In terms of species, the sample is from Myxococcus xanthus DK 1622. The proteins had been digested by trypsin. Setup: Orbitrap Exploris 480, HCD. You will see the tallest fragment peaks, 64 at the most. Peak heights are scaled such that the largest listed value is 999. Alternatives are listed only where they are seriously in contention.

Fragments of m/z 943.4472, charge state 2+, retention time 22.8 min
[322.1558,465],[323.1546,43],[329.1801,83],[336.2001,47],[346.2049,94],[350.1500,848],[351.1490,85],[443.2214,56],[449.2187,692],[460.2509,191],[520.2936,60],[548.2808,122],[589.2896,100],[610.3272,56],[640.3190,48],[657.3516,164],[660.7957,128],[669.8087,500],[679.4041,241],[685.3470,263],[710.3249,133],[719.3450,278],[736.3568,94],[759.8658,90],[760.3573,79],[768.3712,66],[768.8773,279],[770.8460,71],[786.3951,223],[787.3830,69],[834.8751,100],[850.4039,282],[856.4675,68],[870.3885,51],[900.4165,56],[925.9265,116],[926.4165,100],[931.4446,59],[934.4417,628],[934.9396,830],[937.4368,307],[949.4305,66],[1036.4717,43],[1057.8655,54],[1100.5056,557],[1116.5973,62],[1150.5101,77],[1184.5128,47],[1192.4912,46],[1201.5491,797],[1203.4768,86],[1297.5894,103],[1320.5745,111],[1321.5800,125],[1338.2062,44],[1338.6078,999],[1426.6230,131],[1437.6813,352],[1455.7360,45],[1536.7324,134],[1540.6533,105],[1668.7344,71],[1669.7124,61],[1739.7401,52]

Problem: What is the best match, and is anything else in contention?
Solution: WYVVHTYSNFENQAK
Match probability: 99%

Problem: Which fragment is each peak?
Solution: 322.1558: a2, 329.1801: y3-NH3, 336.2001: int. VVH, 346.2049: y3, 350.1500: b2, 443.2214: y4-NH3, 449.2187: b3, 460.2509: y4, 520.2936: a4, 548.2808: b4, 589.2896: y5, 657.3516: a5, 660.7957: y11-H2O 2+, 669.8087: y11 2+, 685.3470: b5, 710.3249: y12-H2O 2+, 719.3450: y12 2+, 736.3568: y6, 759.8658: y13-H2O 2+, 760.3573: y13-NH3 2+, 768.3712: b6-H2O, 768.8773: y13 2+, 770.8460: b12 2+, 786.3951: b6, 834.8751: b13 2+, 850.4039: y7, 870.3885: b14 2+, 931.4446: b7-H2O, 934.4417: prec-H2O 2+, 934.9396: prec-NH3 2+, 937.4368: y8, 1036.4717: b8, 1100.5056: y9, 1150.5101: b9, 1184.5128: y10-NH3, 1201.5491: y10, 1297.5894: b10, 1320.5745: y11-H2O, 1321.5800: y11-NH3, 1338.6078: y11, 1426.6230: b11, 1437.6813: y12, 1536.7324: y13, 1668.7344: b13

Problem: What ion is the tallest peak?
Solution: m/z 1338.6078 is identified as y11, representing the last 11 residues (HTYSNFENQAK), charge 1+.